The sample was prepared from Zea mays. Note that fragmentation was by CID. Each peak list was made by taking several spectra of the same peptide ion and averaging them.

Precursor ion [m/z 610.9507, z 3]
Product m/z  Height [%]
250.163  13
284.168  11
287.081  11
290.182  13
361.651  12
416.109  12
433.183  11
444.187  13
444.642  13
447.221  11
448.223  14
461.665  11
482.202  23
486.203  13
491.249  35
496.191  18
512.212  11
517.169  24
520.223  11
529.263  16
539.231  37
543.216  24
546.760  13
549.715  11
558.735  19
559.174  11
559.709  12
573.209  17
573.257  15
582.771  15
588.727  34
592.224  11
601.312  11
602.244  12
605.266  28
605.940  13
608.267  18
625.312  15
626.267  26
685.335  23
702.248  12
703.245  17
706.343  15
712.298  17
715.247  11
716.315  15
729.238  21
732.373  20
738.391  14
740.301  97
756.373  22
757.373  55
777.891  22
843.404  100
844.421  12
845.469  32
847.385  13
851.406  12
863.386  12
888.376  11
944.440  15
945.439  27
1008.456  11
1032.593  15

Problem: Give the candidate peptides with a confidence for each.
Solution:
1. HIAC[+57.0215]GSNFTSAIC[+57.0215]QHK | 0.99

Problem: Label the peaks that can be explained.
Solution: 284.168 = y2 | 361.651 = b7-H2O^2 | 444.187 = b8^2 | 482.202 = b4 | 486.203 = b9-NH3^2 | 539.231 = b5 | 605.266 = parent-NH3^3 | 608.267 = b6-H2O | 626.267 = b6 | 685.335 = y5 | 740.301 = b7 | 756.373 = y6 | 843.404 = y7 | 844.421 = y7 13C | 847.385 = y15^2 | 944.440 = y8

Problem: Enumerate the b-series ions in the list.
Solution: b4, b5, b6, b7 and b8.

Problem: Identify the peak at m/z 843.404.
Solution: Ion y7 is the peak at m/z 843.404: the last 7 residues (SAICQHK), charge 1+.

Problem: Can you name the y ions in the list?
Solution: y2, y5, y6, y7, y8 and y15.